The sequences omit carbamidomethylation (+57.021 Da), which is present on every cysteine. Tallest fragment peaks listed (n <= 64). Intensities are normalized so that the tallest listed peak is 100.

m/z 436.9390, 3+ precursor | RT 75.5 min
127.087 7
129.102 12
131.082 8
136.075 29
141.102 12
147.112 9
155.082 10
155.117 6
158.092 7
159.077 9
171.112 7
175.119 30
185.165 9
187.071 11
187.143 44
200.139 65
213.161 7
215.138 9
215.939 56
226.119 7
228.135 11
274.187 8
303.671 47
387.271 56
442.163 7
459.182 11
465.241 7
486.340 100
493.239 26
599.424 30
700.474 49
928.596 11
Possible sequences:
1. NIGPAGVTIVIVR 99%
Elemental formula: C59H105N17O16
Precursor error: +2.0 ppm
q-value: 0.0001
From protein: Phosphoserine aminotransferase (serC, Q8DSV3)
Protein positions: 200-212
Residues the ladder does not order: N1-I2, G3-V7
Fragment matches:
127.087 7 GP-CO internal
129.102 12 n/a
131.082 8 n/a
136.075 29 n/a
141.102 12 n/a
147.112 9 n/a
155.082 10 GP internal
155.117 6 n/a
158.092 7 y1-NH3
159.077 9 n/a
171.112 7 IG internal
175.119 30 y1
185.165 9 IV-CO internal
187.071 11 n/a
187.143 44 TI-CO internal
200.139 65 a2
213.161 7 IV internal
215.138 9 TI internal
215.939 56 n/a
226.119 7 GPA internal
228.135 11 b2
274.187 8 y2
303.671 47 n/a
387.271 56 y3
442.163 7 n/a
459.182 11 n/a
465.241 7 n/a
486.340 100 y4
493.239 26 b6-NH3
599.424 30 y5
700.474 49 y6
928.596 11 n/a

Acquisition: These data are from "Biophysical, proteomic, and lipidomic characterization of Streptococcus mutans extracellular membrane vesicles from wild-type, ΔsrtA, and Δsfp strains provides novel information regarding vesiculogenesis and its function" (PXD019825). The sample material stems from Streptococcus mutans serotype C. Recorded for this sample: material: cytoplasmic membrane; medium: Terleckyj defined medium; genotype: wild type. Protein digestion was performed with trypsin. Instrument of acquisition: Q Exactive HF.